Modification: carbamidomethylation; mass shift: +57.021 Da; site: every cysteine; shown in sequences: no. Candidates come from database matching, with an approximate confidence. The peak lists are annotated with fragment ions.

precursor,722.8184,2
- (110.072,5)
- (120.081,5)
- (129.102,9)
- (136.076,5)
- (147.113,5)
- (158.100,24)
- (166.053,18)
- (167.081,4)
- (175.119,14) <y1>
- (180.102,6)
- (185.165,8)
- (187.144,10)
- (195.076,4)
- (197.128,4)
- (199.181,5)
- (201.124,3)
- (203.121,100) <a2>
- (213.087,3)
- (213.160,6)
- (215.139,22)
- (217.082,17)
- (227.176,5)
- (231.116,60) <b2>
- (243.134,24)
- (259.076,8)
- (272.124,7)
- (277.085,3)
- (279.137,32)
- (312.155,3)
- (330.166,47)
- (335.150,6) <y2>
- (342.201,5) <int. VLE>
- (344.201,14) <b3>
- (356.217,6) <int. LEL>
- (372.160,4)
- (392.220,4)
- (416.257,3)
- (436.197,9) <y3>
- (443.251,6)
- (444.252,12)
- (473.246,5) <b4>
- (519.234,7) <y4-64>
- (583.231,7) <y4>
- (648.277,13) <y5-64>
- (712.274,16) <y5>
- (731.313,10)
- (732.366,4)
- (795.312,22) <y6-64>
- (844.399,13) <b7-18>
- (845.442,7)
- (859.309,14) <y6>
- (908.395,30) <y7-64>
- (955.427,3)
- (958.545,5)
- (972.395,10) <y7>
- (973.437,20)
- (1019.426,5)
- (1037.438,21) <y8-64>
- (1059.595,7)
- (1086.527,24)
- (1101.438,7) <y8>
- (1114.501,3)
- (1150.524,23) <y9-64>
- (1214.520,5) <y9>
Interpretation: MVLELM(ox)EM(ox)TCR, 99%
Molecular formula: C57H101N15O20S4 | Precursor error: -0.5 ppm | Share of listed intensity explained: 50% | Order taken from the database: M1-V2

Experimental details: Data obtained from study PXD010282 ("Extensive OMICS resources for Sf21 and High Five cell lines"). Organisms in this study: Spodoptera frugiperda and Trichoplusia ni. The sample: strain: Sf21; material: cells; extract: tryptic peptides, high pH reversed-phase prefractionated; method: MaxQuant Andromeda peak list, HCD FTMS. Proteins were proteolysed with trypsin. Fragments with a clear isotope pattern were recalculated as singly charged ions.